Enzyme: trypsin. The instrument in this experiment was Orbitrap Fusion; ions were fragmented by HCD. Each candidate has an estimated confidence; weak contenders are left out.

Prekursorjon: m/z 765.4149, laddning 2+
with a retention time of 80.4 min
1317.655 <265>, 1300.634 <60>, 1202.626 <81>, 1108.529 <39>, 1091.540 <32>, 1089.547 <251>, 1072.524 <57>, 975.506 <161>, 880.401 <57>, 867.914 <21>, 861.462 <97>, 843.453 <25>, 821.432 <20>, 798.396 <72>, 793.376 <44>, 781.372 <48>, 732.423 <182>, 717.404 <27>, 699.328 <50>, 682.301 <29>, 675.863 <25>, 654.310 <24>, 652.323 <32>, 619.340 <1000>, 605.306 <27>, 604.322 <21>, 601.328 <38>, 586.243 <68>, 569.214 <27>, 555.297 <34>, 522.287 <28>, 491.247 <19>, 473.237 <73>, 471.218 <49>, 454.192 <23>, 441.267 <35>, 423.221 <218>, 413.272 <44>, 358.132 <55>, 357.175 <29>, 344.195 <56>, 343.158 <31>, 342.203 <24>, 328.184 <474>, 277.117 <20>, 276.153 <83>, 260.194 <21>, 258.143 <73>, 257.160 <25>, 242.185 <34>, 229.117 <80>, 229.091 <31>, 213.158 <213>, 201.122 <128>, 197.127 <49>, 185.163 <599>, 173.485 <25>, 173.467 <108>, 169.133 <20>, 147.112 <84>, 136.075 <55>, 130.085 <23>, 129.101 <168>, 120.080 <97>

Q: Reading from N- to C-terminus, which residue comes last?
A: Lysine, symbol K.

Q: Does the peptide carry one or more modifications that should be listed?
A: Nope.

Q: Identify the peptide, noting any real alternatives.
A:
- VIDLNNEIPVFEK - 99%

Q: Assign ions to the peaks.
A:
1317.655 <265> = y11, 1300.634 <60> = y11-NH3, 1202.626 <81> = y10, 1108.529 <39> = none, 1091.540 <32> = none, 1089.547 <251> = y9, 1072.524 <57> = y9-NH3, 975.506 <161> = y8, 880.401 <57> = none, 867.914 <21> = none, 861.462 <97> = y7, 843.453 <25> = y7-H2O, 821.432 <20> = none, 798.396 <72> = b7, 793.376 <44> = none, 781.372 <48> = b7-NH3, 732.423 <182> = y6, 717.404 <27> = none, 699.328 <50> = none, 682.301 <29> = none, 675.863 <25> = none, 654.310 <24> = none, 652.323 <32> = b6-NH3, 619.340 <1000> = y5, 605.306 <27> = none, 604.322 <21> = none, 601.328 <38> = y5-H2O, 586.243 <68> = none, 569.214 <27> = none, 555.297 <34> = none, 522.287 <28> = y4, 491.247 <19> = none, 473.237 <73> = int PVFE, 471.218 <49> = int LNNE, 454.192 <23> = none, 441.267 <35> = b4, 423.221 <218> = y3, 413.272 <44> = a4, 358.132 <55> = int NNE, 357.175 <29> = int NEI, 344.195 <56> = int PVF, 343.158 <31> = int DLN, 342.203 <24> = none, 328.184 <474> = b3, 277.117 <20> = int FE, 276.153 <83> = y2, 260.194 <21> = none, 258.143 <73> = y2-H2O, 257.160 <25> = none, 242.185 <34> = none, 229.117 <80> = int ID, 229.091 <31> = int NN, 213.158 <213> = b2, 201.122 <128> = int ID-CO, 197.127 <49> = int PV, 185.163 <599> = a2, 173.485 <25> = none, 173.467 <108> = none, 169.133 <20> = int PV-CO, 147.112 <84> = y1, 136.075 <55> = none, 130.085 <23> = y1-NH3, 129.101 <168> = y1-H2O, 120.080 <97> = imm F

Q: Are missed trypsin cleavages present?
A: The peptide contains none.